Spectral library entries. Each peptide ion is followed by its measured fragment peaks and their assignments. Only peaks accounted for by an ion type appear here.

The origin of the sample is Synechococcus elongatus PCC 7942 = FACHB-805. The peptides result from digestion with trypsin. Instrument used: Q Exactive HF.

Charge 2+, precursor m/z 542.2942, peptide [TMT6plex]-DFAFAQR
m/z 175.119, intensità 100 y(1)
m/z 230.170, intensità 85 tag ion
m/z 120.081, intensità 55 immonium F
m/z 563.303, intensità 42 b(3)
m/z 710.371, intensità 30 b(4)
m/z 158.093, intensità 27 y(1)-NH3
m/z 739.389, intensità 26 y(6)
m/z 345.197, intensità 24 b(1)
m/z 492.266, intensità 17 b(2)
m/z 112.087, intensità 13 immonium R-NH3
m/z 781.409, intensità 10 b(5)
m/z 682.376, intensità 10 a(4)
m/z 286.151, intensità 9 y(2)-NH3
m/z 464.271, intensità 7 a(2)
m/z 535.308, intensità 7 a(3)
m/z 157.109, intensità 6 y(1)-H2O
m/z 592.320, intensità 5 y(5)
P(correct): 0.99

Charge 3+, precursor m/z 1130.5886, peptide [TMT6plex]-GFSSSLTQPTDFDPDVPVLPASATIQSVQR
m/z 1157.628, intensità 100 y(11)
m/z 197.129, intensità 76 internal-VP
m/z 213.087, intensità 65 internal-DP
m/z 1467.837, intensità 63 y(14) 13C
m/z 1037.547, intensità 63 b(8)
m/z 1466.834, intensità 56 y(14)
m/z 169.134, intensità 44 internal-VP-CO
m/z 230.171, intensità 42 tag ion
m/z 576.230, intensità 41 internal-PTDFD
m/z 909.489, intensità 32 b(7)
m/z 175.119, intensità 30 y(1)
m/z 808.441, intensità 28 b(6)
m/z 695.357, intensità 26 b(5)
m/z 312.155, intensità 22 internal-PDV
m/z 314.135, intensità 21 internal-PTD
m/z 1019.537, intensità 20 b(8)-H2O
m/z 310.213, intensità 19 internal-PVL
m/z 328.114, intensità 16 internal-DPD
m/z 989.538, intensità 15 y(9)
m/z 185.092, intensità 15 internal-DP-CO
m/z 1270.714, intensità 15 y(12)
m/z 1613.773, intensità 14 b(13) 13C
m/z 120.081, intensità 13 immonium F
m/z 1009.553, intensità 13 a(8)
m/z 199.108, intensità 13 internal-PT
m/z 891.478, intensità 12 b(7)-H2O
m/z 1612.771, intensità 12 b(13)
m/z 608.325, intensità 12 b(4)
m/z 169.097, intensità 11 internal-PA
m/z 617.337, intensità 11 y(5)
m/z 831.469, intensità 11 y(7)
m/z 296.124, intensità 10 internal-PTD-H2O
m/z 141.102, intensità 10 internal-PA-CO
m/z 902.507, intensità 10 y(8)
m/z 1350.675, intensità 10 b(11)
m/z 489.279, intensità 9 y(4)
m/z 780.446, intensità 9 a(6)
m/z 171.113, intensità 9 internal-PT-CO
m/z 521.292, intensità 8 b(3)
m/z 1060.577, intensità 8 y(10)
m/z 434.260, intensità 8 b(2)
m/z 461.204, intensità 7 internal-PTDF
m/z 256.129, intensità 7 internal-PAS
m/z 677.346, intensità 6 b(5)-H2O
m/z 730.420, intensità 6 y(6)
m/z 667.363, intensità 6 a(5)
m/z 579.318, intensità 6 y(11)²⁺
m/z 303.178, intensità 6 y(2)
m/z 230.114, intensità 6 internal-TQ
P(correct): 0.99

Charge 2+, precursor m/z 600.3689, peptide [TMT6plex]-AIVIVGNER
m/z 230.170, intensità 100 tag ion
m/z 175.119, intensità 89 y(1)
m/z 414.292, intensità 34 b(2)
m/z 513.360, intensità 34 b(3)
m/z 301.208, intensità 30 b(1)
m/z 626.444, intensità 26 b(4)
m/z 158.093, intensità 21 y(1)-NH3
m/z 112.087, intensità 15 immonium R-NH3
m/z 273.212, intensità 14 a(1)
m/z 786.447, intensità 11 y(7)
m/z 899.531, intensità 11 y(8)
m/z 386.297, intensità 8 a(2)
m/z 687.378, intensità 7 y(6)
m/z 574.296, intensità 7 y(5)
m/z 475.227, intensità 6 y(4)
P(correct): 0.99

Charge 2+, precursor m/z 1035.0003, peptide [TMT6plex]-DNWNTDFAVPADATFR
m/z 230.171, intensità 100 tag ion
m/z 494.273, intensità 89 y(4)
m/z 175.119, intensità 67 y(1)
m/z 975.437, intensità 38 b(6)
m/z 345.197, intensità 38 b(1)
m/z 777.389, intensità 34 y(7)
m/z 459.240, intensità 32 b(2)
m/z 120.081, intensità 26 immonium F
m/z 1193.543, intensità 24 b(8)
m/z 1094.566, intensità 23 y(10)
m/z 284.124, intensità 21 internal-PAD
m/z 617.326, intensità 20 a(3)
m/z 1122.506, intensità 18 b(7)
m/z 759.362, intensità 15 b(4)
m/z 158.093, intensità 14 y(1)-NH3
m/z 169.134, intensità 14 internal-VP-CO
m/z 431.245, intensità 13 a(2)
m/z 645.321, intensità 13 b(3)
m/z 305.161, intensità 13 y(2)-NH3
m/z 1292.613, intensità 12 b(9)
m/z 355.161, intensità 11 internal-PADA
m/z 169.097, intensità 9 internal-PA
m/z 197.129, intensità 9 internal-VP
m/z 112.087, intensità 8 immonium R-NH3
m/z 1026.488, intensità 8 p-NH3²⁺
m/z 141.102, intensità 8 internal-PA-CO
m/z 1424.682, intensità 7 y(13)
m/z 876.459, intensità 7 y(8)
m/z 322.188, intensità 6 y(2)
P(correct): 0.99

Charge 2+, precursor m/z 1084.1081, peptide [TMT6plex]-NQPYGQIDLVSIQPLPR
m/z 230.170, intensità 100 tag ion
m/z 472.272, intensità 96 b(2)
m/z 344.213, intensità 91 b(1)
m/z 1022.636, intensità 66 y(9)
m/z 1695.945, intensità 60 y(15)
m/z 444.277, intensità 54 a(2)
m/z 255.145, intensità 38 y(2)-NH3
m/z 175.119, intensità 37 y(1)
m/z 1145.579, intensità 30 b(8)
m/z 482.309, intensità 30 y(4)
m/z 136.076, intensità 28 immonium Y
m/z 1075.595, intensità 24 p-NH3²⁺
m/z 917.468, intensità 22 b(6)
m/z 810.484, intensità 21 y(7)
m/z 1137.663, intensità 21 y(10)
m/z 1435.827, intensità 21 y(13)
m/z 316.218, intensità 19 a(1)
m/z 272.172, intensità 19 y(2)
m/z 732.388, intensità 16 b(4)
m/z 1250.748, intensità 15 y(11)
m/z 158.093, intensità 12 y(1)-NH3
m/z 233.129, intensità 11 internal-PY-CO
m/z 1258.664, intensità 11 b(9)
m/z 789.410, intensità 11 b(5)
m/z 1598.892, intensità 11 y(14)
m/z 909.553, intensità 11 y(8)
m/z 446.204, intensità 10 internal-QPYG
m/z 1357.734, intensità 9 b(10)
m/z 610.367, intensità 9 y(5)
m/z 704.394, intensità 9 a(4)
m/z 1806.976, intensità 8 y(16)-NH3
m/z 112.087, intensità 8 immonium R-NH3
m/z 465.282, intensità 8 y(4)-NH3
m/z 674.315, intensità 8 internal-PYGQID
m/z 1030.552, intensità 8 b(7)
m/z 569.325, intensità 7 b(3)
m/z 1128.553, intensità 7 b(8)-NH3
m/z 1426.758, intensità 6 b(11)-H2O
m/z 261.124, intensità 6 internal-PY
m/z 1444.763, intensità 6 b(11)
m/z 186.087, intensità 6 internal-GQ
m/z 242.150, intensità 6 internal-QI
P(correct): 0.99